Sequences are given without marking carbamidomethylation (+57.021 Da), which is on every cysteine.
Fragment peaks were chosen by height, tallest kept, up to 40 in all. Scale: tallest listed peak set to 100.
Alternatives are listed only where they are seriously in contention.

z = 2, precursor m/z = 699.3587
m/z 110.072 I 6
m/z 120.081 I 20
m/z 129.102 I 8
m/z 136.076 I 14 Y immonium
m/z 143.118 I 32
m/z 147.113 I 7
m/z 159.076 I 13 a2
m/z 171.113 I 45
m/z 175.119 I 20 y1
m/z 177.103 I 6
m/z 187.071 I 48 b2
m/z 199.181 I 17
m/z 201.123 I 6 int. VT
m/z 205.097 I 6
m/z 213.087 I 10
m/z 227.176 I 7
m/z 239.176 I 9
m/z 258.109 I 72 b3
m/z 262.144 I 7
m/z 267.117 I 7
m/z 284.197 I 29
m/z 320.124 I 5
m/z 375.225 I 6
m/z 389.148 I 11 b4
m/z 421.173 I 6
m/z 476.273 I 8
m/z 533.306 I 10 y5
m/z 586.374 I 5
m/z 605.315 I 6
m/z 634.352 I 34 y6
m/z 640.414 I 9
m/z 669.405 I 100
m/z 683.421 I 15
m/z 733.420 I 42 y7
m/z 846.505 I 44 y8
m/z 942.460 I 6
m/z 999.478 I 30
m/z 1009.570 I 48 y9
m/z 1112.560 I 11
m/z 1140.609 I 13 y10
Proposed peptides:
* DAAMYLVTSLASR: high
Formula: C60H100N16O20S; Theoretical neutral mass: 1396.7021 Da; Precursor error: +0.6 ppm; Share of listed intensity explained: 47%; Bonds covered: 8 of 12; Observed mass: 1396.703 Da

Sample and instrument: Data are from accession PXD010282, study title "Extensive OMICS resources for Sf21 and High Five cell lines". The study covers Spodoptera frugiperda and Trichoplusia ni. Sample conditions: strain: Sf21; material: cells; extract: tryptic peptides, high pH reversed-phase prefractionated; method: MaxQuant Andromeda peak list, HCD FTMS. Protease: trypsin. These are deconvoluted peaks, so an ion of higher charge, the precursor included, can appear at its 1+ m/z.